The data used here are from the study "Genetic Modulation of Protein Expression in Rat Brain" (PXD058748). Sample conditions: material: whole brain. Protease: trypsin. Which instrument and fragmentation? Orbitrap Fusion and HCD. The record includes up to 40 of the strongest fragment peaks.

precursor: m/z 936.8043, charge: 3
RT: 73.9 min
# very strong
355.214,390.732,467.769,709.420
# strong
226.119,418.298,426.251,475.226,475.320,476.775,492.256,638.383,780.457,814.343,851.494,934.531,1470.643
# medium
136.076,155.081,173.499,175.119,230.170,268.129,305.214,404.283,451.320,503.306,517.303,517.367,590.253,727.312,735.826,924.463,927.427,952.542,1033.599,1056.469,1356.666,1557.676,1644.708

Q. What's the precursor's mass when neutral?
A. Computed: 2807.391 Da. Method: (m/z − 1.00728) × 3.

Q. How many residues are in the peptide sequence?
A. It has 24 residues.

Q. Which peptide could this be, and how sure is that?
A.
1. [+304.2071]-GLYAAATVISSPSTEELSHDQGDR	0.98

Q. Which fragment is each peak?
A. 175.119 is y1 | 475.226 is y4 | 590.253 is y5 | 727.312 is y6 | 814.343 is y7 | 927.427 is y8 | 1056.469 is y9 | 1470.643 is y13 | 735.826 is y13^2 | 1557.676 is y14 | 1644.708 is y15 | 475.320 is b2 | 638.383 is b3 | 709.420 is b4 | 780.457 is b5 | 851.494 is b6 | 952.542 is b7 | 934.531 is b7-H2O | 1033.599 is b8-H2O | 136.076 is Y immonium | 305.214 is cleaved tag

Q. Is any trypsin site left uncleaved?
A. Count: 0.

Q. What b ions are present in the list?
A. b2, b3, b4, b5, b6 and b7.